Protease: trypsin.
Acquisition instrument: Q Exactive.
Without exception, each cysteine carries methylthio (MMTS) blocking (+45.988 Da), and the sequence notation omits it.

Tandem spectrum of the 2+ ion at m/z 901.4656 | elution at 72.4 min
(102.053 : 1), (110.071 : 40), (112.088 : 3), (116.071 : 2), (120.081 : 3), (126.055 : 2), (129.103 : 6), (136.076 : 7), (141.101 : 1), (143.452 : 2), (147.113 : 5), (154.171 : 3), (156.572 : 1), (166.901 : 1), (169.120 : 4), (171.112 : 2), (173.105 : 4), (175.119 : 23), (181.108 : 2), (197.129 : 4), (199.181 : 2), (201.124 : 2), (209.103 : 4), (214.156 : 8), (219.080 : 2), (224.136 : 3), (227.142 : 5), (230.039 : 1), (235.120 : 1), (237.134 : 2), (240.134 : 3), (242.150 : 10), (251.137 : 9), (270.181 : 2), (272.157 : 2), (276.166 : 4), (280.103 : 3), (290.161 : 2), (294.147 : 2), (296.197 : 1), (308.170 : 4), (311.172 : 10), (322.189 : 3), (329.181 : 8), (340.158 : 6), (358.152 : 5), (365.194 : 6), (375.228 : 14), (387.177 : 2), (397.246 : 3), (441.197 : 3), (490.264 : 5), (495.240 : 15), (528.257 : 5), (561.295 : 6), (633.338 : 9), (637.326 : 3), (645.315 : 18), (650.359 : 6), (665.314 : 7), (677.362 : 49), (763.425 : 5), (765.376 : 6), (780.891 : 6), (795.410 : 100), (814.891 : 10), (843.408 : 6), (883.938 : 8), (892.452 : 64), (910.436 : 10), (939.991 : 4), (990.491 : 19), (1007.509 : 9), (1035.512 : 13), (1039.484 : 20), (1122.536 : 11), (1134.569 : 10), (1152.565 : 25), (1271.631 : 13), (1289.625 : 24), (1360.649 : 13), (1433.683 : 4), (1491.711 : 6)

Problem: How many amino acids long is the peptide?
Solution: 16 amino acid residues.

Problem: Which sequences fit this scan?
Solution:
1. QLSLAHLEDPHADVTR	99%

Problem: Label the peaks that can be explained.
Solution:
y7: 795.410
parent-H2O++: 892.452
immonium H: 110.071
y10: 1152.565
y11: 1289.625
y1: 175.119
y9: 1039.484
b9-NH3: 990.491
y11++: 645.315
y12: 1360.649
b3-H2O: 311.172
b2: 242.150
y8: 910.436
b6-NH3: 633.338
b9: 1007.509
a2: 214.156
b3: 329.181
y5: 561.295
b6: 650.359
y14++: 780.891
y4: 490.264
AH internal: 209.103
y2: 276.166
LAH internal: 322.189
immonium R-NH3: 112.088
b2-H2O: 224.136
LS internal: 201.124
AH-CO internal: 181.108
PH internal: 235.120

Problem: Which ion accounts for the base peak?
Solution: The peak at m/z 795.410 is assigned to y7, which represents the last 7 residues (PHADVTR), charge 1+.

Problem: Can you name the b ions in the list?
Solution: b2, b3, b6 and b9.

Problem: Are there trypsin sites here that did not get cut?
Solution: No missed cleavages.

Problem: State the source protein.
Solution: Transmembrane protein 43 (TMEM43, E1BUH7), residues 205 to 220.